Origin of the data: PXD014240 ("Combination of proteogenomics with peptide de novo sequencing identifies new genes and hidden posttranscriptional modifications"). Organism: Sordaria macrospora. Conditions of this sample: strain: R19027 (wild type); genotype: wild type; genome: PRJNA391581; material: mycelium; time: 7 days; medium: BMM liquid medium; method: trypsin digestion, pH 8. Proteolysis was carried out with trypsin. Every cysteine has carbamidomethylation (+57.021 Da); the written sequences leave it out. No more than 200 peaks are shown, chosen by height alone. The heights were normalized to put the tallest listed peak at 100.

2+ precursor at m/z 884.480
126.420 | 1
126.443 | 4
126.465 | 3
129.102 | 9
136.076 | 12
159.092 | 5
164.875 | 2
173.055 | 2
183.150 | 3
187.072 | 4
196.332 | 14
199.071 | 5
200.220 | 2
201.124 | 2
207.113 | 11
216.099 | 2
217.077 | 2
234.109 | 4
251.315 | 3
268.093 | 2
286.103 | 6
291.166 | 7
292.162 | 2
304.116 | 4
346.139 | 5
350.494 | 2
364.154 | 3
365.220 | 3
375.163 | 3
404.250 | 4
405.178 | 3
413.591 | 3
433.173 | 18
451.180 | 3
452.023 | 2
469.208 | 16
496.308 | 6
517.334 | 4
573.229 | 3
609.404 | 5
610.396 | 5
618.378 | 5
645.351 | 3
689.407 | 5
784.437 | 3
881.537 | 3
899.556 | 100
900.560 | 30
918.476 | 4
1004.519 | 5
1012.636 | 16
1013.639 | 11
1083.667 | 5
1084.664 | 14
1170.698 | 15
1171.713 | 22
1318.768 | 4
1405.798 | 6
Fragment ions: 899.556 is y9, 900.560 is y9 isotope, 433.173 is b4-H2O, 1012.636 is y10, 1170.698 is y12, 207.113 is a2, 1013.639 is y10 isotope, 129.102 is y1-H2O, 291.166 is y3, 496.308 is int(PLATL), 689.407 is y7, 346.139 is b3-H2O, 1083.667 is y11, 618.378 is y6, 404.250 is y4, 517.334 is y5, 451.180 is b4, 881.537 is y9-H2O, 364.154 is b3
Likeliest peptide: FSESFSALPLATLIGSK, probability 0.99
Mods: none; Monoisotopic mass: 1766.9455 Da; Cleavages seen: 11 of 16; Peptide ends: one end was not made by the enzyme; Residues the ladder does not order: F1-E3, P9-L10, G15-K17